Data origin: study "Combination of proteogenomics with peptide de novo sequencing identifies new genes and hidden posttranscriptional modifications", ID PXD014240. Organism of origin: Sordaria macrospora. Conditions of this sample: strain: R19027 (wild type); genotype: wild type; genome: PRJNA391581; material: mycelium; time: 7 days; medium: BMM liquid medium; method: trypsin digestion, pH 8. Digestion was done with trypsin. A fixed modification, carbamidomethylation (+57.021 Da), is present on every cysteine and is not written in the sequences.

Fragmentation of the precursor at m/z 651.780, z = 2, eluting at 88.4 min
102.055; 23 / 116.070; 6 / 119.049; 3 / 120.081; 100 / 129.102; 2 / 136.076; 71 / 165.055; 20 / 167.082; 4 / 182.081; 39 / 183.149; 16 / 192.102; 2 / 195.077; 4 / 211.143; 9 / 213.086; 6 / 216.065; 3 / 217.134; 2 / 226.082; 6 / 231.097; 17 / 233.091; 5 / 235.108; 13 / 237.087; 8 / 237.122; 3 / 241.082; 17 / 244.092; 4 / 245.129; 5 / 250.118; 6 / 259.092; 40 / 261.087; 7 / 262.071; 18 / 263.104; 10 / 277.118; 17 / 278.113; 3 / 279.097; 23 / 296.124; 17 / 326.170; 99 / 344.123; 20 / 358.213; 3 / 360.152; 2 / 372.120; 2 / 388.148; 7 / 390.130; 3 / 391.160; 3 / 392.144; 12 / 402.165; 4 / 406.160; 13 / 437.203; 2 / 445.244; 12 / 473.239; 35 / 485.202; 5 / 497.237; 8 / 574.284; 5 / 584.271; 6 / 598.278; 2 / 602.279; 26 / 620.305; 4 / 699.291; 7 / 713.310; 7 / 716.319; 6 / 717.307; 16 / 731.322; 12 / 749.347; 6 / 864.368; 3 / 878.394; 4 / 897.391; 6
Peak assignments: {"y1+": 182.081, "y2+": 296.124, "y7+": 897.391, "b2+": 259.092, "b3+": 406.160, "b6+": 731.322, "b7+": 878.394, "y2-H2O+": 278.113, "y2-NH3+": 279.097, "b2-H2O+": 241.082, "b3-H2O+": 388.148, "b4-H2O+": 485.202, "b6-H2O+": 713.310, "a1+": 102.055, "a2+": 231.097, "internal-PL-CO": 183.149, "internal-PL": 211.143, "internal-FP-CO": 217.134, "internal-EN-H2O": 226.082, "internal-DF-CO": 235.108, "internal-EN": 244.092, "internal-FP": 245.129, "internal-DF": 263.104, "internal-EF": 277.118, "internal-PLD": 326.170, "internal-FPL": 358.213, "internal-FEN": 391.160, "internal-DFE": 392.144, "internal-FPLD": 473.239, "internal-PLDFE": 602.279, "internal-PLDFEN": 716.319, "Imm-F": 120.081, "Imm-Y": 136.076}
Proposed peptide: EEFPLDFENY
Est. probability: 99%
Theoretical neutral mass: 1301.5452 Da
Cleavages seen: 6 of 9
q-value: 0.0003
Source protein: beta-glucosidase (SMACR_02293, A0A8S8ZHS7)
Organism: Sordaria macrospora
Measured neutral mass: 1301.545 Da